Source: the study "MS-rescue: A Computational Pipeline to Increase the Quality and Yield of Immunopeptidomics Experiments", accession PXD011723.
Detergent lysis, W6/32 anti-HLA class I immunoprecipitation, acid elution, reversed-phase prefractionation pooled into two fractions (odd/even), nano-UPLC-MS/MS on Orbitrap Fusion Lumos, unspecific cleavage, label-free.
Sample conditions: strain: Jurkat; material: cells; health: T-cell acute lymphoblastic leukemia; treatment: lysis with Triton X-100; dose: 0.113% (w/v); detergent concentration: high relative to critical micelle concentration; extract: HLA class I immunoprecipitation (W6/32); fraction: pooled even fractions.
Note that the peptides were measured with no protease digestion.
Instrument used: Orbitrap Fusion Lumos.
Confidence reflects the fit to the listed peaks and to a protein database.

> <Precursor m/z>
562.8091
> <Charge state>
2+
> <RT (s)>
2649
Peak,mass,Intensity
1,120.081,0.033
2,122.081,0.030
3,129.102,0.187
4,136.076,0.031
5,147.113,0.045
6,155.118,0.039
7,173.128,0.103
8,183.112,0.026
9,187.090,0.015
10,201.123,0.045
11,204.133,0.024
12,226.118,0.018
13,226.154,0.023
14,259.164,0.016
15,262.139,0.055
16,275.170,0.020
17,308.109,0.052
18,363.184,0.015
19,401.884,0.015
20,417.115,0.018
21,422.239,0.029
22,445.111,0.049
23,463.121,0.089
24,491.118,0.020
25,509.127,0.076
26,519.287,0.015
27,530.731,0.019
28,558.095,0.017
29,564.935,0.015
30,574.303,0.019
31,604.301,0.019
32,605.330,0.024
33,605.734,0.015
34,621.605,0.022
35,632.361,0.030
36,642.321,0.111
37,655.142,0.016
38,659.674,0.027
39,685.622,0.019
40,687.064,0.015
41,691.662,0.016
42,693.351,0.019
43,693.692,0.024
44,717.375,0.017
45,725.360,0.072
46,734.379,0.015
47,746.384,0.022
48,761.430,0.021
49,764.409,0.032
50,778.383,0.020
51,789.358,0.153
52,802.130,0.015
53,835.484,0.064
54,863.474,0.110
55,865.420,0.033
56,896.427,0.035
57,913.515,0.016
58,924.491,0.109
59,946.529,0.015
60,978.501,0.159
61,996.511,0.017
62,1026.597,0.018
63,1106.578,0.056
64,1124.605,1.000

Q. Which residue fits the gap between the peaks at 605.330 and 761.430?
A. The gap is 156.100, which matches arginine (R), residue mass 156.101.

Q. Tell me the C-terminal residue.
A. The residue is lysine (K).

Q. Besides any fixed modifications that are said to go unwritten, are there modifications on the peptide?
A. No, none.

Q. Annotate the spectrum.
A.
y1+: 147.113
y2+: 262.139
y5+: 605.330
y6+: 761.430
y7+: 924.491
y8++: 519.287
b2+: 201.123
b6+: 764.409
b7+: 863.474
b8+: 978.501
y1-H2O+: 129.102
b2-H2O+: 183.112
a2+: 173.128
a7+: 835.484
precursor+: 1124.605
imm. F: 120.081
imm. Y: 136.076

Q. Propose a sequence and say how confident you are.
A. SIYRPFVDK
Assignment confidence: confident, 99%
Lower-ranked matches: -

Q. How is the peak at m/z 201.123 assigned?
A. At m/z 201.123: b2+, corresponding to the first 2 residues (SI), charge 1+.

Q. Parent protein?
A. Mitogen-activated protein kinase kinase kinase 4 (MAP3K4, Q9Y6R4), residues 524 to 532.